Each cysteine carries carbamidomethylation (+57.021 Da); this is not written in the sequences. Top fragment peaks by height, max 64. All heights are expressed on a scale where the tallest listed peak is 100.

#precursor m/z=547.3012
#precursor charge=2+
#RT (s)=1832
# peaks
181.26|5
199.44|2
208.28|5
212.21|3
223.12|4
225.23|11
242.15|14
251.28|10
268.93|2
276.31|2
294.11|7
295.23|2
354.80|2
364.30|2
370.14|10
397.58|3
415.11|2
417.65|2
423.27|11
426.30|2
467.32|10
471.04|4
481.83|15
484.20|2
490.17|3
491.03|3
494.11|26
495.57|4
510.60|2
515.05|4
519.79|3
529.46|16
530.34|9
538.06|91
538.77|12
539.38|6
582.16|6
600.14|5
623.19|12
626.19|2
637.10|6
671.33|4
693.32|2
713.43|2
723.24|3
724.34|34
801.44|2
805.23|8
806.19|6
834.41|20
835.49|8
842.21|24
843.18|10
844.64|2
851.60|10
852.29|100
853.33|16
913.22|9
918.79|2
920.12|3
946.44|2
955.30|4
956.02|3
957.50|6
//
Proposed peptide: LQQTEAELR(+6.02) (99%)
Theoretical neutral mass: 1092.5871 Da | Error: +0.7 ppm | Share of listed intensity explained: 63% | Backbone bonds with an ion: 7 of 8 | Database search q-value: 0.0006 | From protein: Valine--tRNA ligase (Vars1, Q9Z1Q9) | Protein positions: 1242-1250 | Order not shown by the fragments: L1-Q2
Assigned peaks:
b2: 242.15
y2: 294.11
b3: 370.14
y3: 423.27
b4: 471.04
y8-H2O++: 481.83
y4: 494.11
precursor-H2O++: 538.06
b5-H2O: 582.16
b5: 600.14
y5: 623.19
b6: 671.33
y6: 724.34
y7-H2O: 834.41
y7-H2O 13C: 835.49
y7: 852.29
y7 13C: 853.33
b8: 913.22

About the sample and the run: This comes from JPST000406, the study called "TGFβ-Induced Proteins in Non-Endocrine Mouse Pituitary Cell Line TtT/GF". Source species: Mus musculus. Recorded for this sample: strain: TtT/GF; material: cultured cells; silac mix: vehicle (light) and SB431542 TGFβ receptor I inhibitor (heavy); fraction: fraction 4. The digest was prepared with trypsin. These spectra were measured on LTQ Orbitrap. Fragment tolerance: 0.5 m/z.